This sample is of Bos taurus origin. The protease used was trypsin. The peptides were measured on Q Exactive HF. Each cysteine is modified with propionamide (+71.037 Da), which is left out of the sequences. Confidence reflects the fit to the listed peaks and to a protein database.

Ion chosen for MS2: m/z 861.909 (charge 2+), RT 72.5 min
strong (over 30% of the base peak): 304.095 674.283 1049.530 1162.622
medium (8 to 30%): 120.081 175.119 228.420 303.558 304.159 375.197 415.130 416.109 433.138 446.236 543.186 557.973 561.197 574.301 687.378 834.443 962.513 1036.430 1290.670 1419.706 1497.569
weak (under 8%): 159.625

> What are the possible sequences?
[+27.9949]-QM[+15.9949]EQISQFLQAAER
Conf.: 85%

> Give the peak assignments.
y(9) (1049.530), b(2) (304.095), y(10) (1162.622), b(5) (674.283), b(4)-H2O (543.186), y(7) (834.443), b(4) (561.197), y(4) (446.236), y(6) (687.378), y(1) (175.119), y(8) (962.513), y(5) (574.301), b(3)-H2O (415.130), y(3) (375.197), b(3) (433.138), y(11) (1290.670), y(12) (1419.706), b(8) (1036.430), immonium F (120.081), y(2) (304.159), b(3)-NH3 (416.109)

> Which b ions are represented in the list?
b2, b3, b4, b5 and b8.

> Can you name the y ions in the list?
y1, y2, y3, y4, y5, y6, y7, y8, y9, y10, y11 and y12.

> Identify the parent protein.
Transgelin-2 (TAGLN2, Q5E9F5), residues 89 to 102.